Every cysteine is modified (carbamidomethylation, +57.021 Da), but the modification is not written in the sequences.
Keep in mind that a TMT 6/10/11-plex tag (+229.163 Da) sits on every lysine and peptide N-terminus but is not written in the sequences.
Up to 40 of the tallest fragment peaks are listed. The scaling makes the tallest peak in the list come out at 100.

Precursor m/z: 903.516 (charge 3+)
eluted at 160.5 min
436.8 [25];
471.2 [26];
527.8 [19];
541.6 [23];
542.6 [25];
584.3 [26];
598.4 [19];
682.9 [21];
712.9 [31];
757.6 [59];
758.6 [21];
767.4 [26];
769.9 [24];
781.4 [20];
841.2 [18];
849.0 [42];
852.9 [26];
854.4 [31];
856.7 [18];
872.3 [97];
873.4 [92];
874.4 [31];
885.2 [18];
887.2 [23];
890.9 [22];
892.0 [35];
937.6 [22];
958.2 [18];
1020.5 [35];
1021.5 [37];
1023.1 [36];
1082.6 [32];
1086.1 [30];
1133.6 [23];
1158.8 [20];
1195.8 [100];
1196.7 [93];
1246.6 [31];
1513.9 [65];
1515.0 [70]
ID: ALGIQCPIIPGILLFGNYAGVHR
Conf.: 90%
Other candidates: -
Formula: C123[13C]4H203N32[15N]O30S; Bonds covered: 9 of 22; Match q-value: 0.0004; Species: Paratrimastix pyriformis; Measured neutral mass: 2707.526 Da; Order taken from the database: A1-G3, Q5-C6, P7-I8, P10-I12, F15-Y18, A19-R23
Annotation:
y9 1020.5
y10 +L 1133.6
y11 +L 1246.6
y14 +PGI 1513.9
y14++ 757.6
b3 +ALG 471.2
b4 +I 584.3
b6 +QC 872.3
b8 +PI 1082.6
b9 +I 1195.8
b9++ 598.4
b18++ 1086.1
b6-H2O 854.4
b9 13C 1196.7
y14 13C 1515.0

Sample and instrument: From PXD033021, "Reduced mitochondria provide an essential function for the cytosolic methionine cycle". This sample is of Paratrimastix pyriformis origin. Experimental condition: material: cells; tmt channels: differential centrifugation subcellular fractions (LOPIT). Proteolysis was carried out with trypsin. How were the spectra acquired? On Orbitrap Fusion, using CID. Fragment m/z values are accurate only to about 0.5.